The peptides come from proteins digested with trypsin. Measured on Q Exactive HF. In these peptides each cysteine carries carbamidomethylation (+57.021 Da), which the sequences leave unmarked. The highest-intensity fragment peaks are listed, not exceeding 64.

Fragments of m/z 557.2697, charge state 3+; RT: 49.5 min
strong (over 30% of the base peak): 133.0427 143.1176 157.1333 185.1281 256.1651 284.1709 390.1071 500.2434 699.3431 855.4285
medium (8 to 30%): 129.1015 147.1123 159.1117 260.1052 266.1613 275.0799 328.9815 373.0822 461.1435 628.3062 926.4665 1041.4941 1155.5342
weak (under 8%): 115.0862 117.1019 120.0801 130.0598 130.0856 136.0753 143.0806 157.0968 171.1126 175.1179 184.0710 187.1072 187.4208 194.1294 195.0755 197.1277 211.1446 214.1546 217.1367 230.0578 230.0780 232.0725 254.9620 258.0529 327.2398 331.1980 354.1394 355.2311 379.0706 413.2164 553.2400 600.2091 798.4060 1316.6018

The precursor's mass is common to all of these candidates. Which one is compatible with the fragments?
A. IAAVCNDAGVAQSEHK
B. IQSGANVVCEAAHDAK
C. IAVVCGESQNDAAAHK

Answer: A

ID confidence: 0.99
Identified fragments:
- internal-AA-CO, 115.0862
- y1-H2O, 129.1015
- y1-NH3, 130.0856
- imm(C(cam)), 133.0427
- internal-AA, 143.0806
- internal-AV-CO, 143.1176
- y1, 147.1123
- internal-GV, 157.0968
- a2, 157.1333
- internal-AV, 171.1126
- b2, 185.1281
- internal-ND, 230.0780
- b3, 256.1651
- internal-VC, 260.1052
- y2-H2O, 266.1613
- internal-CN, 275.0799
- y2, 284.1709
- a4, 327.2398
- internal-SEH, 354.1394
- b4, 355.2311
- internal-CND, 390.1071
- y3, 413.2164
- internal-CNDA, 461.1435
- y4, 500.2434
- y5, 628.3062
- y6, 699.3431
- y7, 798.4060
- y8, 855.4285
- y9, 926.4665
- y10, 1041.4941
- y11, 1155.5342